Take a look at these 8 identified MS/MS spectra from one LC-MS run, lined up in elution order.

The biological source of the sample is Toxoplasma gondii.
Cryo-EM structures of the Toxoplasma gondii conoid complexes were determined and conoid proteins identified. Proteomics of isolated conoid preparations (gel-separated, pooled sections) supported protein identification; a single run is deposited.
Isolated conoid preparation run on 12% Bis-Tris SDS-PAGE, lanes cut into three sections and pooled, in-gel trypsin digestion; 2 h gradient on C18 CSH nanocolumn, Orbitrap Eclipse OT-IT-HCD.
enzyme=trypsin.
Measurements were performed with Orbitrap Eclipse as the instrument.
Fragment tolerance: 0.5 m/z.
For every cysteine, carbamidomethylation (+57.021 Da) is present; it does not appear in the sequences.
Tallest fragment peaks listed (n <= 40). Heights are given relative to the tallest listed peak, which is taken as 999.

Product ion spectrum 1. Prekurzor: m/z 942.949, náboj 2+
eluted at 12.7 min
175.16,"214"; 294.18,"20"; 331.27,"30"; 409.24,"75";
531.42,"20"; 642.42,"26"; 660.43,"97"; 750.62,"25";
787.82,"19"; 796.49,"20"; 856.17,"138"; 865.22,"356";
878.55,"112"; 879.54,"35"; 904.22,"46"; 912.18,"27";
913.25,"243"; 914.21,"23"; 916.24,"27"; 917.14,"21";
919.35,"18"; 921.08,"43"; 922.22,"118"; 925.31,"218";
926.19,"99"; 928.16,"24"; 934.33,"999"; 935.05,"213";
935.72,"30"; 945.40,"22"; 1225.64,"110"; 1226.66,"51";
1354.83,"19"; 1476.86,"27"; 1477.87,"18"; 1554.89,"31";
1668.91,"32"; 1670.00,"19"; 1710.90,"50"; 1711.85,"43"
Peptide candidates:
  HRDSAAGSATGVDEAERR | highly likely, 90%
Elemental formula: C73H121N29O30
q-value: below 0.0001
Assigned peaks:
175.16,"214" = y1; 294.18,"20" = b2; 331.27,"30" = y2; 409.24,"75" = b3;
531.42,"20" = y4; 642.42,"26" = y5-H2O; 660.43,"97" = y5; 750.62,"25" = n/a;
787.82,"19" = n/a; 796.49,"20" = y16++; 856.17,"138" = b17++; 865.22,"356" = n/a;
878.55,"112" = n/a; 879.54,"35" = n/a; 904.22,"46" = n/a; 912.18,"27" = n/a;
913.25,"243" = n/a; 914.21,"23" = n/a; 916.24,"27" = n/a; 917.14,"21" = n/a;
919.35,"18" = n/a; 921.08,"43" = n/a; 922.22,"118" = n/a; 925.31,"218" = n/a;
926.19,"99" = n/a; 928.16,"24" = n/a; 934.33,"999" = p-H2O++; 935.05,"213" = n/a;
935.72,"30" = n/a; 945.40,"22" = n/a; 1225.64,"110" = b13; 1226.66,"51" = b13 iso1;
1354.83,"19" = n/a; 1476.86,"27" = y15; 1477.87,"18" = y15 iso1; 1554.89,"31" = b16;
1668.91,"32" = n/a; 1670.00,"19" = n/a; 1710.90,"50" = b17; 1711.85,"43" = b17 iso1

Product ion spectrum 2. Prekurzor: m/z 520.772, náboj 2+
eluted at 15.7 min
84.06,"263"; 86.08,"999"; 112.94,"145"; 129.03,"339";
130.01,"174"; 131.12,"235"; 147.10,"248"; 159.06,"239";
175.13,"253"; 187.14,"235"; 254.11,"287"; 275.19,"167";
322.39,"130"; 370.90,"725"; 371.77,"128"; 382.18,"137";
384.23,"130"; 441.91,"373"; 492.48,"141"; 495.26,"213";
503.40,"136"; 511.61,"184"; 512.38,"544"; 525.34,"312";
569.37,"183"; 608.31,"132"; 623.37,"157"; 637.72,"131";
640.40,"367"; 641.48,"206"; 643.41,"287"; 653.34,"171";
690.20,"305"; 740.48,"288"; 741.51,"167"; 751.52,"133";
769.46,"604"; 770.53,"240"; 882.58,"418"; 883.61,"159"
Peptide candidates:
  GTLEDHIQK | almost certain, 99%
Elemental formula: C44H73N13O16
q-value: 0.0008
Assigned peaks:
84.06,"263" = n/a; 86.08,"999" = immonium L/I; 112.94,"145" = n/a; 129.03,"339" = n/a;
130.01,"174" = n/a; 131.12,"235" = a2; 147.10,"248" = y1; 159.06,"239" = b2;
175.13,"253" = n/a; 187.14,"235" = n/a; 254.11,"287" = b3-H2O; 275.19,"167" = y2;
322.39,"130" = n/a; 370.90,"725" = n/a; 371.77,"128" = n/a; 382.18,"137" = n/a;
384.23,"130" = n/a; 441.91,"373" = y7++; 492.48,"141" = y8++; 495.26,"213" = n/a;
503.40,"136" = n/a; 511.61,"184" = p-H2O++; 512.38,"544" = n/a; 525.34,"312" = y4;
569.37,"183" = n/a; 608.31,"132" = n/a; 623.37,"157" = y5-NH3; 637.72,"131" = n/a;
640.40,"367" = y5; 641.48,"206" = n/a; 643.41,"287" = n/a; 653.34,"171" = b6;
690.20,"305" = n/a; 740.48,"288" = n/a; 741.51,"167" = n/a; 751.52,"133" = n/a;
769.46,"604" = y6; 770.53,"240" = y6 iso1; 882.58,"418" = y7; 883.61,"159" = y7 iso1

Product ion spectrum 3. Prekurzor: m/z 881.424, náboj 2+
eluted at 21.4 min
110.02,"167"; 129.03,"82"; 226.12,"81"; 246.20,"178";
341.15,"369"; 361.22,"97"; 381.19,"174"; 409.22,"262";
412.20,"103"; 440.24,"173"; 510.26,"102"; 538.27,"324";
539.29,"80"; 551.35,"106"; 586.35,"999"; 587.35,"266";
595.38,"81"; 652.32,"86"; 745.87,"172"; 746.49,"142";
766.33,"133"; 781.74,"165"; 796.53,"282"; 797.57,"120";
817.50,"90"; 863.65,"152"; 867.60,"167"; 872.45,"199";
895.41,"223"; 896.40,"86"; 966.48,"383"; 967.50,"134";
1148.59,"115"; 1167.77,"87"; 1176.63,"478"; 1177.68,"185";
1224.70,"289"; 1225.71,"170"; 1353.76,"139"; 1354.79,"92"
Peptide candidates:
  AEAHEGGGGEAPLPQDVK | almost certain, 99%
Elemental formula: C74H116N22O28
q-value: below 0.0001
Assigned peaks:
110.02,"167" = immonium H; 129.03,"82" = n/a; 226.12,"81" = n/a; 246.20,"178" = y2;
341.15,"369" = n/a; 361.22,"97" = y3; 381.19,"174" = a4; 409.22,"262" = b4;
412.20,"103" = n/a; 440.24,"173" = n/a; 510.26,"102" = a5; 538.27,"324" = b5;
539.29,"80" = b5 iso1; 551.35,"106" = n/a; 586.35,"999" = y5; 587.35,"266" = y5 iso1;
595.38,"81" = b6; 652.32,"86" = b7; 745.87,"172" = y15++; 746.49,"142" = n/a;
766.33,"133" = b9; 781.74,"165" = y16++; 796.53,"282" = y7; 797.57,"120" = y7 iso1;
817.50,"90" = n/a; 863.65,"152" = n/a; 867.60,"167" = y8; 872.45,"199" = p-H2O++;
895.41,"223" = b10; 896.40,"86" = b10 iso1; 966.48,"383" = b11; 967.50,"134" = b11 iso1;
1148.59,"115" = a13; 1167.77,"87" = y12; 1176.63,"478" = b13; 1177.68,"185" = b13 iso1;
1224.70,"289" = y13; 1225.71,"170" = y13 iso1; 1353.76,"139" = y14; 1354.79,"92" = y14 iso1

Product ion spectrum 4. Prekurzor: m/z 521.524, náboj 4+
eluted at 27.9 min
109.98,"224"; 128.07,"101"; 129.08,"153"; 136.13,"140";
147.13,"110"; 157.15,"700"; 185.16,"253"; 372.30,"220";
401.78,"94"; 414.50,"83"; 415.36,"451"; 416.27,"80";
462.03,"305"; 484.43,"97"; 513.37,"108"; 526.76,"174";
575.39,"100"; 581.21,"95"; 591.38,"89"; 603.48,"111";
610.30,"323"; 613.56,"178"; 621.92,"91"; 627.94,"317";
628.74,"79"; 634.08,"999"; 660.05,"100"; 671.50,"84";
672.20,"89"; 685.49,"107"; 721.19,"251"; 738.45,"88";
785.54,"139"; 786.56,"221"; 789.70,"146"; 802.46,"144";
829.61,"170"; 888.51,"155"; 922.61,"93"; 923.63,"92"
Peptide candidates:
  ALASYHSQGFVHGDLKPQK | almost certain, 99%
Elemental formula: C94H143N27O27
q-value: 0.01
Assigned peaks:
109.98,"224" = n/a; 128.07,"101" = n/a; 129.08,"153" = n/a; 136.13,"140" = immonium Y;
147.13,"110" = y1; 157.15,"700" = a2; 185.16,"253" = b2; 372.30,"220" = y3;
401.78,"94" = n/a; 414.50,"83" = n/a; 415.36,"451" = n/a; 416.27,"80" = n/a;
462.03,"305" = y8++; 484.43,"97" = n/a; 513.37,"108" = n/a; 526.76,"174" = y14+++;
575.39,"100" = n/a; 581.21,"95" = b11++ or y15+++; 591.38,"89" = n/a; 603.48,"111" = n/a;
610.30,"323" = y16+++; 613.56,"178" = y5 or y11++; 621.92,"91" = n/a; 627.94,"317" = n/a;
628.74,"79" = n/a; 634.08,"999" = y17+++; 660.05,"100" = n/a; 671.50,"84" = y18+++;
672.20,"89" = n/a; 685.49,"107" = n/a; 721.19,"251" = y13++; 738.45,"88" = n/a;
785.54,"139" = y7; 786.56,"221" = n/a; 789.70,"146" = y14++; 802.46,"144" = n/a;
829.61,"170" = n/a; 888.51,"155" = n/a; 922.61,"93" = y8; 923.63,"92" = n/a

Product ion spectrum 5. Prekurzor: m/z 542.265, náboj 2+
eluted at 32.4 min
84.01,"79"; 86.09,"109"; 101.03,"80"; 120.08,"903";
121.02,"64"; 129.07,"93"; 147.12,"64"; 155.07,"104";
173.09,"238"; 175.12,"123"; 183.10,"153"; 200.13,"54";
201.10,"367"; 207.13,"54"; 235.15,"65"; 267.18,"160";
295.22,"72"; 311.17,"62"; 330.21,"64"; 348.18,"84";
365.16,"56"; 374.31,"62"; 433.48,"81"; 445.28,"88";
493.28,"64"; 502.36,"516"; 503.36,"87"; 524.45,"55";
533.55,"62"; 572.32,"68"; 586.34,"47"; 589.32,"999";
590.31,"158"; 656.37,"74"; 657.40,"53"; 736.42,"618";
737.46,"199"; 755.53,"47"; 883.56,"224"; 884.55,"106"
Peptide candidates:
  EAFFSGAQAR | almost certain, 99%
Elemental formula: C48H70N14O15
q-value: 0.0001
Assigned peaks:
84.01,"79" = n/a; 86.09,"109" = n/a; 101.03,"80" = n/a; 120.08,"903" = immonium F;
121.02,"64" = n/a; 129.07,"93" = n/a; 147.12,"64" = n/a; 155.07,"104" = n/a;
173.09,"238" = a2; 175.12,"123" = y1; 183.10,"153" = b2-H2O; 200.13,"54" = n/a;
201.10,"367" = b2; 207.13,"54" = n/a; 235.15,"65" = n/a; 267.18,"160" = n/a;
295.22,"72" = y6++; 311.17,"62" = n/a; 330.21,"64" = b3-H2O; 348.18,"84" = b3;
365.16,"56" = n/a; 374.31,"62" = y3; 433.48,"81" = y8-H2O++; 445.28,"88" = y4;
493.28,"64" = n/a; 502.36,"516" = y5; 503.36,"87" = y5 iso1; 524.45,"55" = n/a;
533.55,"62" = n/a; 572.32,"68" = y6-NH3; 586.34,"47" = n/a; 589.32,"999" = y6;
590.31,"158" = y6 iso1; 656.37,"74" = n/a; 657.40,"53" = n/a; 736.42,"618" = y7;
737.46,"199" = y7 iso1; 755.53,"47" = n/a; 883.56,"224" = y8; 884.55,"106" = y8 iso1

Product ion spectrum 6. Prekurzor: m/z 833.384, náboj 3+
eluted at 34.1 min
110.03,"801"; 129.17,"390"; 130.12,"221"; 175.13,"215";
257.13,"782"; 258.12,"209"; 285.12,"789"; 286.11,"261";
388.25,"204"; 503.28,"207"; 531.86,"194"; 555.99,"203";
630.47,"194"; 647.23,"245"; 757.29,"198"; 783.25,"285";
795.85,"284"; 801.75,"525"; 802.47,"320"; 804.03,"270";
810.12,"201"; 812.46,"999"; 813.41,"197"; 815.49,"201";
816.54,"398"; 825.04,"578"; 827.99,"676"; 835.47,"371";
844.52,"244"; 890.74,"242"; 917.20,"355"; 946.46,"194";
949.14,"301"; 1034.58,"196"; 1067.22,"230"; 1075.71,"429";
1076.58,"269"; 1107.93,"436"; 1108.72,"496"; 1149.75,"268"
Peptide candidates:
  HFGAAYKDM[Oxidation]HTDYTGQGVDQLK | highly likely, 90%
Elemental formula: C109H160N30O36S
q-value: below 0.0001
Assigned peaks:
110.03,"801" = immonium H; 129.17,"390" = y1-H2O; 130.12,"221" = n/a; 175.13,"215" = n/a;
257.13,"782" = a2; 258.12,"209" = n/a; 285.12,"789" = b2; 286.11,"261" = n/a;
388.25,"204" = y3; 503.28,"207" = y4; 531.86,"194" = n/a; 555.99,"203" = n/a;
630.47,"194" = n/a; 647.23,"245" = b6; 757.29,"198" = b7-H2O; 783.25,"285" = n/a;
795.85,"284" = y14-H2O++; 801.75,"525" = n/a; 802.47,"320" = n/a; 804.03,"270" = n/a;
810.12,"201" = n/a; 812.46,"999" = n/a; 813.41,"197" = n/a; 815.49,"201" = n/a;
816.54,"398" = n/a; 825.04,"578" = n/a; 827.99,"676" = b14++; 835.47,"371" = n/a;
844.52,"244" = y8; 890.74,"242" = n/a; 917.20,"355" = n/a; 946.46,"194" = n/a;
949.14,"301" = b17++; 1034.58,"196" = y18-H2O++; 1067.22,"230" = n/a; 1075.71,"429" = n/a;
1076.58,"269" = n/a; 1107.93,"436" = y20++; 1108.72,"496" = y10; 1149.75,"268" = n/a

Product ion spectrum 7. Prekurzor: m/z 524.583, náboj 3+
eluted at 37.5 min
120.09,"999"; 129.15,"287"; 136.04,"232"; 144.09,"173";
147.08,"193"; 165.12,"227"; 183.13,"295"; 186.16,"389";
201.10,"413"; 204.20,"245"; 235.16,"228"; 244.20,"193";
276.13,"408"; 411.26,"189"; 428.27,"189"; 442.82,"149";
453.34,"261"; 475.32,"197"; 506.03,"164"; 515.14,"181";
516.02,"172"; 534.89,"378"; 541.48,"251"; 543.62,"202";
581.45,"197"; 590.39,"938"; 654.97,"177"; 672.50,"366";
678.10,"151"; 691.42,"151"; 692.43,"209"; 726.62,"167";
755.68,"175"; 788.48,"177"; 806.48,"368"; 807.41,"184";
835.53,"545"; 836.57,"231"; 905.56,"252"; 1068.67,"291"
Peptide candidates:
  EVFQYVDTDRDGK | almost certain, 99%
Elemental formula: C68H102N18O25
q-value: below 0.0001
Assigned peaks:
120.09,"999" = immonium F; 129.15,"287" = y1-H2O; 136.04,"232" = immonium Y; 144.09,"173" = n/a;
147.08,"193" = y1; 165.12,"227" = n/a; 183.13,"295" = n/a; 186.16,"389" = y2-H2O;
201.10,"413" = a2; 204.20,"245" = y2; 235.16,"228" = n/a; 244.20,"193" = n/a;
276.13,"408" = n/a; 411.26,"189" = n/a; 428.27,"189" = n/a; 442.82,"149" = n/a;
453.34,"261" = y8++; 475.32,"197" = y4; 506.03,"164" = n/a; 515.14,"181" = n/a;
516.02,"172" = n/a; 534.89,"378" = y9++; 541.48,"251" = n/a; 543.62,"202" = n/a;
581.45,"197" = n/a; 590.39,"938" = y5; 654.97,"177" = n/a; 672.50,"366" = y11++;
678.10,"151" = n/a; 691.42,"151" = y6; 692.43,"209" = n/a; 726.62,"167" = n/a;
755.68,"175" = n/a; 788.48,"177" = y7-H2O; 806.48,"368" = y7; 807.41,"184" = y7 iso1;
835.53,"545" = n/a; 836.57,"231" = n/a; 905.56,"252" = y8; 1068.67,"291" = y9

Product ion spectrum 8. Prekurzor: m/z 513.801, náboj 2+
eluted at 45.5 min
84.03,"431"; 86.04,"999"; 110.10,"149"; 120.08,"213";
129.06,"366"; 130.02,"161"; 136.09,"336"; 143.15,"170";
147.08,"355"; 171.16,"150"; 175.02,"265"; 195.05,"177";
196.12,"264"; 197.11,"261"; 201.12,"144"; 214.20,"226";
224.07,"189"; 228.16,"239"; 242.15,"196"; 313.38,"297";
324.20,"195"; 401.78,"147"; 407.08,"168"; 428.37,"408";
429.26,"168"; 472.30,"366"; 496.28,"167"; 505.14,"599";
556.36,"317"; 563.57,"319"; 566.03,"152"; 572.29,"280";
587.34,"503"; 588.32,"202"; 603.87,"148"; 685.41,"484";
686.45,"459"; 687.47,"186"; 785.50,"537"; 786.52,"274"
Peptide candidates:
  QIVVDSLPR | almost certain, 99%
Elemental formula: C45H79N13O14
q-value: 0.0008
Assigned peaks:
84.03,"431" = n/a; 86.04,"999" = immonium L/I; 110.10,"149" = n/a; 120.08,"213" = n/a;
129.06,"366" = n/a; 130.02,"161" = n/a; 136.09,"336" = n/a; 143.15,"170" = n/a;
147.08,"355" = n/a; 171.16,"150" = n/a; 175.02,"265" = y1; 195.05,"177" = n/a;
196.12,"264" = n/a; 197.11,"261" = n/a; 201.12,"144" = n/a; 214.20,"226" = a2;
224.07,"189" = b2-H2O; 228.16,"239" = n/a; 242.15,"196" = b2; 313.38,"297" = a3;
324.20,"195" = b3-NH3; 401.78,"147" = n/a; 407.08,"168" = n/a; 428.37,"408" = n/a;
429.26,"168" = n/a; 472.30,"366" = y4; 496.28,"167" = n/a; 505.14,"599" = p-H2O++;
556.36,"317" = n/a; 563.57,"319" = n/a; 566.03,"152" = n/a; 572.29,"280" = n/a;
587.34,"503" = y5; 588.32,"202" = y5 iso1; 603.87,"148" = n/a; 685.41,"484" = n/a;
686.45,"459" = n/a; 687.47,"186" = n/a; 785.50,"537" = y7; 786.52,"274" = y7 iso1